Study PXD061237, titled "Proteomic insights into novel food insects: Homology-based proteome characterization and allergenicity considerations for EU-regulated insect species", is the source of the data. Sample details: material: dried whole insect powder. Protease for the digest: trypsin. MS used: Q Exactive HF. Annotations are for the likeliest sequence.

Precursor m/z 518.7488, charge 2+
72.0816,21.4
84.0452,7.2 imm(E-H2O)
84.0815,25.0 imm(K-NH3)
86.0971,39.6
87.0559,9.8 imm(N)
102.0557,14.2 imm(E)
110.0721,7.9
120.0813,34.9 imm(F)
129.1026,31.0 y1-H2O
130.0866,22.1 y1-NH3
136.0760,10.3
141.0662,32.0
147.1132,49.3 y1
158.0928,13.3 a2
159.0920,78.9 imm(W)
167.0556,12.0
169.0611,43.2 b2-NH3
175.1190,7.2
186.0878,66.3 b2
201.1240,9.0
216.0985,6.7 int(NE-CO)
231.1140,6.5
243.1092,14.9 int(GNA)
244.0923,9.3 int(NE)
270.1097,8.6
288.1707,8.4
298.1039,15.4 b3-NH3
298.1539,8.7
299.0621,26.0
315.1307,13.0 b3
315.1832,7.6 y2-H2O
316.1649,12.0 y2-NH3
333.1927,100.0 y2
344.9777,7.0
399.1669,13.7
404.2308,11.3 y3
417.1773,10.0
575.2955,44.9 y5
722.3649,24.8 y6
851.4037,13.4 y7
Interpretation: ANEFGNAWK
P(correct): 99%
PTMs: none; Molecular formula: C47H65N13O14; Theoretical neutral mass: 1035.4774 Da; Precursor mass error: +5.4 ppm; Matched intensity: 75%; Order not shown by the fragments: A1-N2, G5-N6